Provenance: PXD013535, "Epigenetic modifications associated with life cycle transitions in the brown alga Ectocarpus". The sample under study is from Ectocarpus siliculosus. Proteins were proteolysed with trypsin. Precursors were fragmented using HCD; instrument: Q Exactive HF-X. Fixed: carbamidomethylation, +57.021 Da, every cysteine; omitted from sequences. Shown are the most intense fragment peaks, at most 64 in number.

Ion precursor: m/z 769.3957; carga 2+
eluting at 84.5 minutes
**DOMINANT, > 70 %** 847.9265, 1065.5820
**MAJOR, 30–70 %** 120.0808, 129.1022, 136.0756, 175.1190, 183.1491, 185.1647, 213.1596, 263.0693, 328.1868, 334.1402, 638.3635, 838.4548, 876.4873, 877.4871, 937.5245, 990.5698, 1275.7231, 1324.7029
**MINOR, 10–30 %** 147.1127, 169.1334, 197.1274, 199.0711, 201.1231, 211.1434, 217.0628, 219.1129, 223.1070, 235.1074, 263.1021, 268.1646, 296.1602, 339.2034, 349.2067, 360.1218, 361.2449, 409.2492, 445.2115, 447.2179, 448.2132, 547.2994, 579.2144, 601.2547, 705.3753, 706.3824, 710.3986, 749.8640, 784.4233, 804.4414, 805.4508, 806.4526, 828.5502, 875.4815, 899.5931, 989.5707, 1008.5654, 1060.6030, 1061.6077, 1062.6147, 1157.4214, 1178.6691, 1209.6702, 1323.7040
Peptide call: M[+15.9949]DPLGAVQFQFLR, probability 0.99
Monoisotopic mass: 1536.7759 Da | Share of listed intensity explained: 28% | Bond coverage: 8 of 12 | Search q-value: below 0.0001 | Protein match: Derlin (Esi_0149_0027, D7FKU9) | Organism: Ectocarpus siliculosus | Measured neutral mass: 1536.777 Da | Stretches of unproven order: M1-D2, F9-L12
Assignments: 1065.5820: y9 | 120.0808: immonium F | 937.5245: y7 | 263.0693: b2 | 638.3635: y11++ | 838.4548: y6 | 1275.7231: y11 | 175.1190: y1 | 360.1218: b3 | 710.3986: y5 | 1008.5654: y8 | 1178.6691: y10 | 339.2034: internal PLGA | 268.1646: internal PLG | 199.0711: b2-CH4SO